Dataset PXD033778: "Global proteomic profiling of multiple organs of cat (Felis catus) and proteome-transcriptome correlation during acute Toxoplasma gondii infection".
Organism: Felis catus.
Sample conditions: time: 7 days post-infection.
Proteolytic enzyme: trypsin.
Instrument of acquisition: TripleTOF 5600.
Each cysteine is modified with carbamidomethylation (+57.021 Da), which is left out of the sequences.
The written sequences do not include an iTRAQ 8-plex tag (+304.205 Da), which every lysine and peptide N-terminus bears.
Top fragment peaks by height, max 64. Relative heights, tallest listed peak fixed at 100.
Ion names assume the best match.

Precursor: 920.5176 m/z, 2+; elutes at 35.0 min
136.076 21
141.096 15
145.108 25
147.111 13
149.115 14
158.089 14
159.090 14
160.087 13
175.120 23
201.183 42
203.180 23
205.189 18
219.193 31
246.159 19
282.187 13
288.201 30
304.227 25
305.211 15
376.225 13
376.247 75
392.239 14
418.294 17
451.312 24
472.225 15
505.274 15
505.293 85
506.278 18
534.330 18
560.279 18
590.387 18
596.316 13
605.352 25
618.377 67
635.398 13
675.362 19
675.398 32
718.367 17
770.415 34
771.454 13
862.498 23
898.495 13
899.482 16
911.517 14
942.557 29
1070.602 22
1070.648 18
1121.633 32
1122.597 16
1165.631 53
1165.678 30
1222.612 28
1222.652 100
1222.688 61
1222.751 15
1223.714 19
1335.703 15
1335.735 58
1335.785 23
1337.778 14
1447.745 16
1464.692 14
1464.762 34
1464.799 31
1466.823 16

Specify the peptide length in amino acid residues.
It contains 14 residues.

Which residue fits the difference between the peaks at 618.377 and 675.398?
Spacing 57.021 -> glycine (G), residue mass 57.021.

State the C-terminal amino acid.
R, that is, arginine.

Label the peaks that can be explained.
175.120 = y1 +R | 898.495 = y7 | 1165.631 = y10 +PAV | 1222.652 = y11 +G | 1335.735 = y12 +L | 1464.799 = y13 +E | 376.247 = b1 +A | 505.293 = b2 +E | 618.377 = b3 +L | 675.398 = b4 +G | 942.557 = b7 +PAV | 1070.602 = b8 +Q | 158.089 = y1-NH3 | 472.225 = y3-NH3 | 1447.745 = y13-NH3 | 590.387 = a3 | 911.517 = prec-H2O++ | 596.316 = int. PLAWQ | 159.090 = Imm-W | 305.211 = cleaved tag

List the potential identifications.
AELGPAVQPLAWQR
Posterior probability: 0.99

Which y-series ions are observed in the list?
y1, y7, y10, y11, y12 and y13.